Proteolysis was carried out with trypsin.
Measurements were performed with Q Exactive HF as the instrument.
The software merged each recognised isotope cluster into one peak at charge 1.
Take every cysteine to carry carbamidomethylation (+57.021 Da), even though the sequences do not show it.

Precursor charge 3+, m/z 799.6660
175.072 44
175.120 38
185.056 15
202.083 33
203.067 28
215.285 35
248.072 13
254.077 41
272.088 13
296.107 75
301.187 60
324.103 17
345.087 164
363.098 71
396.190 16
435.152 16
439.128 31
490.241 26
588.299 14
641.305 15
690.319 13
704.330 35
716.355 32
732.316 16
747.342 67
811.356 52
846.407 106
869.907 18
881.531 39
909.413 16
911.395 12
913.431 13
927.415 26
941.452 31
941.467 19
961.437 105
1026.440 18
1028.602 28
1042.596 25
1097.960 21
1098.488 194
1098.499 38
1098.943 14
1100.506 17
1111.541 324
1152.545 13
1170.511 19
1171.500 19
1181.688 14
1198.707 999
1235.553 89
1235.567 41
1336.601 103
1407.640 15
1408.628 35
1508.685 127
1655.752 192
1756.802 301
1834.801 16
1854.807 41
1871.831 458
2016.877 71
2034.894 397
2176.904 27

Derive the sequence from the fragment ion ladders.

Precursor m/z = 799.6660, charge = 3+, neutral mass = 2395.976 Da.

y series, read from the C-terminus, beginning at water plus a proton (19.018):
y1 175.120: +156.102 = R
y3 490.241: +315.121 = a gap that could be E + W
y5 690.319: +200.078 = a gap that could be A + E
y6 747.342: +57.023 = G
y7 846.407: +99.065 = V
y8 961.437: +115.030 = D
y9 1098.499: +137.062 = H
y10 1235.553: +137.054 = H
y11 1336.601: +101.048 = T
y12 1407.640: +71.039 = A
y13 1508.685: +101.045 = T
y14 1655.752: +147.067 = F
y15 1756.802: +101.050 = T
y16 1871.831: +115.029 = D
y17 2034.894: +163.063 = Y
How far from the last y ion to MH+? 362.09 = an unread stretch

b series | from N-terminus | start H+ (1.007):
b2 203.067: +202.060 = a gap that could be A + M, or D + S
b3 363.098: +160.031 = C(+57.02)

From these steps alone: <202.060>CYDTFTATHHDVG<200.078><315.121>R.

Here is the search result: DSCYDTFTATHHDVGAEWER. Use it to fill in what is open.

The gap of 202.060 is DS, calculated 202.059.
The gap of 200.078 is AE, calculated 200.080.
The gap of 315.121 is WE, calculated 315.122.
Calculated mass 2395.976 Da; observed 2395.976 Da.

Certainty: high, 99%
Peak identities: 175.12 -> y(1); 490.24 -> y(3); 690.32 -> y(5); 747.34 -> y(6); 846.41 -> y(7); 961.44 -> y(8); 1098.50 -> y(9); 1235.55 -> y(10); 1336.60 -> y(11); 1407.64 -> y(12); 704.33 -> y(12) 2+; 1508.69 -> y(13); 1655.75 -> y(14); 1756.80 -> y(15); 1871.83 -> y(16); 2034.89 -> y(17); 1097.96 -> y(18) 2+; 732.32 -> y(18) 3+; 203.07 -> b(2); 363.10 -> b(3); 869.91 -> y(15)-H2O 2+; 1854.81 -> y(16)-NH3; 927.42 -> y(16)-H2O 2+; 2016.88 -> y(17)-H2O; 2176.90 -> y(18)-H2O; 185.06 -> b(2)-H2O; 345.09 -> b(3)-H2O; 175.07 -> a(2); 248.07 -> internal SC; 296.11 -> internal CY-CO; 324.10 -> internal CY; 439.13 -> internal CYD